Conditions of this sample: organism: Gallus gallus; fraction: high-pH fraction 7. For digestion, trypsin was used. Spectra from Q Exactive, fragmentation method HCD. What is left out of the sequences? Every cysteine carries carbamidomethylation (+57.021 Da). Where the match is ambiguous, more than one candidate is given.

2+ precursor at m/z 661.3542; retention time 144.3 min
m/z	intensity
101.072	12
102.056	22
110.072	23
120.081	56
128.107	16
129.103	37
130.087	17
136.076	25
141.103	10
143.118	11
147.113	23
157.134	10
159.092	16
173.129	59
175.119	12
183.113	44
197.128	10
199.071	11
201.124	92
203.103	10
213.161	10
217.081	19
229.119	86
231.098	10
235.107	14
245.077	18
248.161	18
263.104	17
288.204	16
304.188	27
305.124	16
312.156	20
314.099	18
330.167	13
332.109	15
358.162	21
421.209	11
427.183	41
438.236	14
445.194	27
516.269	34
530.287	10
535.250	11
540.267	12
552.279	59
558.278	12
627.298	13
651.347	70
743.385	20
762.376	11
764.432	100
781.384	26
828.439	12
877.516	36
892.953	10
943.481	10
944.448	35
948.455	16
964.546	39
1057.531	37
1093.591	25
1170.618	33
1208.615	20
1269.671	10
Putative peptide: LDESILVNW(kyn)TK
Chance of being right: 0.90
Runners-up: none in contention
Elemental formula: C59H96N14O20
Monoisotopic mass: 1320.6925 Da
Error: +1.0 ppm
Matched intensity: 61%
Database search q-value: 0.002
From protein: Hexokinase-2 (HK2, A0A8V0ZAR2)
Residues: 496-506
Protein's organism: Gallus gallus
Observed mass: 1320.694 Da
Order not shown by the fragments: none
Fragment assignments:
mz,ion
147.113,y1
248.161,y2
438.236,y3
552.279,y4
651.347,y5
764.432,y6
877.516,y7
964.546,y8
1093.591,y9
1208.615,y10
229.119,b2
358.162,b3
445.194,b4
558.278,b5
129.103,y1-18
130.087,y1-17
421.209,y3-17
535.250,y4-17
427.183,b4-18
540.267,b5-18
1057.531,b9-17
201.124,a2
330.167,a3
530.287,a5
199.071,ES-18 internal
213.161,LV internal
217.081,ES internal
245.077,DE internal
305.124,NW(kyn) internal
314.099,DES-18 internal
332.109,DES internal
102.056,imm(E)
159.092,imm(W)